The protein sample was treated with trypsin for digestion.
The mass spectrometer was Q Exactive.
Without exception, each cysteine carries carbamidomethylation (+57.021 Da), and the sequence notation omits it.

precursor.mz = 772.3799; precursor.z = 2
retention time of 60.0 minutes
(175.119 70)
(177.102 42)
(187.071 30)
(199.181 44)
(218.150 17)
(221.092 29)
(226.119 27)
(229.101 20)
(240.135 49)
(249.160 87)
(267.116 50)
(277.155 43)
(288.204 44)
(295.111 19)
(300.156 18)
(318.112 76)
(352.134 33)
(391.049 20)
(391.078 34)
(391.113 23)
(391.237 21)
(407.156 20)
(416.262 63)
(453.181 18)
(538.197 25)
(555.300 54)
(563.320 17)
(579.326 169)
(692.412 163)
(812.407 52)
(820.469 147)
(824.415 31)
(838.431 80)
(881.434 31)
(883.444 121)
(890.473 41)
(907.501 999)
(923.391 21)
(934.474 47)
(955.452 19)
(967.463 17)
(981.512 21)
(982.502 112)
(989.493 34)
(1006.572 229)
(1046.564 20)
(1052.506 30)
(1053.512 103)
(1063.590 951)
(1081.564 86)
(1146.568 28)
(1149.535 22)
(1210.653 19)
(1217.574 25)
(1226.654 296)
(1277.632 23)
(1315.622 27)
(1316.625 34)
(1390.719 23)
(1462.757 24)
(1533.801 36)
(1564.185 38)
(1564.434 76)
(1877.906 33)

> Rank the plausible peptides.
ADMYGVSQLYQLR [very strong, 99%]

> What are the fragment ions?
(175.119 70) [y1]
(177.102 42) [?]
(187.071 30) [b2]
(199.181 44) [?]
(218.150 17) [?]
(221.092 29) [internal YG]
(226.119 27) [?]
(229.101 20) [?]
(240.135 49) [?]
(249.160 87) [internal LY-28]
(267.116 50) [internal MY-28]
(277.155 43) [internal LY]
(288.204 44) [y2]
(295.111 19) [internal MY]
(300.156 18) [?]
(318.112 76) [b3]
(352.134 33) [internal MYG]
(391.049 20) [?]
(391.078 34) [?]
(391.113 23) [?]
(391.237 21) [?]
(407.156 20) [?]
(416.262 63) [y3]
(453.181 18) [?]
(538.197 25) [b5]
(555.300 54) [?]
(563.320 17) [?]
(579.326 169) [y4]
(692.412 163) [y5]
(812.407 52) [?]
(820.469 147) [y6]
(824.415 31) [?]
(838.431 80) [?]
(881.434 31) [?]
(883.444 121) [?]
(890.473 41) [y7-17]
(907.501 999) [y7]
(923.391 21) [?]
(934.474 47) [?]
(955.452 19) [?]
(967.463 17) [?]
(981.512 21) [?]
(982.502 112) [?]
(989.493 34) [?]
(1006.572 229) [y8]
(1046.564 20) [y9-17]
(1052.506 30) [?]
(1053.512 103) [?]
(1063.590 951) [y9]
(1081.564 86) [?]
(1146.568 28) [?]
(1149.535 22) [?]
(1210.653 19) [?]
(1217.574 25) [?]
(1226.654 296) [y10]
(1277.632 23) [?]
(1315.622 27) [?]
(1316.625 34) [?]
(1390.719 23) [?]
(1462.757 24) [?]
(1533.801 36) [?]
(1564.185 38) [?]
(1564.434 76) [?]
(1877.906 33) [?]

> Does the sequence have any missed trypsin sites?
No site was missed.

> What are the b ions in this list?
b2, b3 and b5.

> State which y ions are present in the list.
y1, y2, y3, y4, y5, y6, y7, y8, y9 and y10.

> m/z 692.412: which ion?
m/z 692.412 is y5: the last 5 residues (LYQLR), charge 1+.